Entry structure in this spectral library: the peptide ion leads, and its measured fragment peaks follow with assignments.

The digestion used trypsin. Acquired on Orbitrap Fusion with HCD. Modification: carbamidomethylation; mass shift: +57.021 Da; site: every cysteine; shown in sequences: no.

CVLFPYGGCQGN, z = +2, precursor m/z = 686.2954
mass_to_charge 101.059; int 1
mass_to_charge 101.071; int 1; label imm(Q)
mass_to_charge 103.039; int 1
mass_to_charge 104.070; int 2
mass_to_charge 112.050; int 6
mass_to_charge 113.023; int 3
mass_to_charge 113.059; int 2
mass_to_charge 114.066; int 5
mass_to_charge 120.081; int 3; label imm(F)
mass_to_charge 122.081; int 2
mass_to_charge 123.044; int 1
mass_to_charge 124.076; int 1
mass_to_charge 126.091; int 5
mass_to_charge 127.039; int 2
mass_to_charge 127.112; int 1
mass_to_charge 129.054; int 1
mass_to_charge 130.050; int 1
mass_to_charge 130.918; int 1
mass_to_charge 131.034; int 1
mass_to_charge 131.070; int 3
mass_to_charge 131.085; int 1
mass_to_charge 133.043; int 5; label a1
mass_to_charge 133.060; int 6; label y1
mass_to_charge 133.081; int 1
mass_to_charge 133.086; int 13
mass_to_charge 135.090; int 2
mass_to_charge 136.061; int 4
mass_to_charge 136.075; int 3; label imm(Y)
mass_to_charge 141.018; int 9
mass_to_charge 141.054; int 1
mass_to_charge 141.102; int 2
mass_to_charge 147.101; int 5
mass_to_charge 147.112; int 1
mass_to_charge 152.056; int 6
mass_to_charge 156.077; int 1
mass_to_charge 159.028; int 3
mass_to_charge 163.075; int 1
mass_to_charge 166.086; int 2
mass_to_charge 173.055; int 4; label y2-NH3
mass_to_charge 173.484; int 3
mass_to_charge 173.493; int 18
mass_to_charge 175.096; int 2
mass_to_charge 177.112; int 5
mass_to_charge 179.048; int 2
mass_to_charge 182.081; int 3
mass_to_charge 190.082; int 3; label y2
mass_to_charge 204.087; int 1
mass_to_charge 221.084; int 4
mass_to_charge 225.042; int 5
mass_to_charge 232.111; int 9; label a2
mass_to_charge 239.095; int 3
mass_to_charge 245.126; int 2
mass_to_charge 260.106; int 20; label b2
mass_to_charge 264.406; int 1
mass_to_charge 264.423; int 2
mass_to_charge 274.092; int 5
mass_to_charge 287.928; int 8
mass_to_charge 289.924; int 2
mass_to_charge 295.102; int 2
mass_to_charge 299.061; int 4
mass_to_charge 300.129; int 3; label y3-H2O
mass_to_charge 312.153; int 1
mass_to_charge 316.102; int 7
mass_to_charge 318.141; int 2; label y3
mass_to_charge 318.969; int 17
mass_to_charge 320.966; int 2
mass_to_charge 334.114; int 2
mass_to_charge 337.072; int 2
mass_to_charge 341.017; int 4
mass_to_charge 344.925; int 3
mass_to_charge 344.949; int 100
mass_to_charge 344.973; int 2
mass_to_charge 345.193; int 2; label a3
mass_to_charge 346.944; int 14
mass_to_charge 355.070; int 7
mass_to_charge 357.068; int 2
mass_to_charge 359.028; int 10
mass_to_charge 372.099; int 2
mass_to_charge 373.190; int 18; label b3
mass_to_charge 375.166; int 2
mass_to_charge 375.991; int 23
mass_to_charge 378.231; int 2
mass_to_charge 387.991; int 5
mass_to_charge 429.089; int 12
mass_to_charge 431.086; int 4
mass_to_charge 460.158; int 2; label y4-H2O
mass_to_charge 492.262; int 2; label a4
mass_to_charge 520.262; int 3; label b4
mass_to_charge 535.195; int 3; label y5
mass_to_charge 592.217; int 2; label y6
mass_to_charge 663.255; int 3
mass_to_charge 681.351; int 2
mass_to_charge 835.310; int 4; label y8-NH3
mass_to_charge 852.332; int 11; label y8
mass_to_charge 907.882; int 2
mass_to_charge 960.920; int 2
mass_to_charge 999.392; int 3; label y9
mass_to_charge 1457.787; int 2
mass_to_charge 1532.915; int 2
mass_to_charge 1794.762; int 2
Confidence in the match: 99%